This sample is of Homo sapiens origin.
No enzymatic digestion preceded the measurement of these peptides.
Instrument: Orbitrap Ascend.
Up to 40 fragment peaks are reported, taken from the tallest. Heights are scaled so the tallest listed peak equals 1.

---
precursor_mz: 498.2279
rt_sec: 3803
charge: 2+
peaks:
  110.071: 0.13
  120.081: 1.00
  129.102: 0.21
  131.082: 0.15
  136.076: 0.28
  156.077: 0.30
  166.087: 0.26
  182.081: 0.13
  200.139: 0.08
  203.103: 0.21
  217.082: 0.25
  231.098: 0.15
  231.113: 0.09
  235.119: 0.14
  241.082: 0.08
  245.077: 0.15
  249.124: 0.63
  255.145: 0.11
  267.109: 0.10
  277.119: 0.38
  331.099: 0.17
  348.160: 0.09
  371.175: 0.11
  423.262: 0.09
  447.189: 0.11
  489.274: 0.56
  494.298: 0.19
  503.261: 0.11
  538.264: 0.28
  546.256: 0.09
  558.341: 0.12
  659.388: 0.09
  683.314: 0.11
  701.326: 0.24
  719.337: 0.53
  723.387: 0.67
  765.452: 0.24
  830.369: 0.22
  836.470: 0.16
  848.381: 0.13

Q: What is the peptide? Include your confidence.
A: FETDFTVH
Reliability: very high

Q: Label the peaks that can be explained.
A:
- 110.071: immonium H
- 120.081: immonium F
- 156.077: y1
- 203.103: int ET-CO
- 217.082: int TD
- 231.098: int ET
- 249.124: a2
- 255.145: y2
- 277.119: b2
- 503.261: y4
- 701.326: y6-H2O
- 719.337: y6
- 830.369: y7-H2O
- 848.381: y7

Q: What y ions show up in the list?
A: y1, y2, y4, y6 and y7.

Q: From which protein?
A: Spectrin alpha chain, non-erythrocytic 1 (SPTAN1, Q13813), residues 1915 to 1922.

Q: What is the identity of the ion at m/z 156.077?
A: mz=156.077; ion=y1; description=the last residue (H), charge 1+

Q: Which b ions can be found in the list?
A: b2.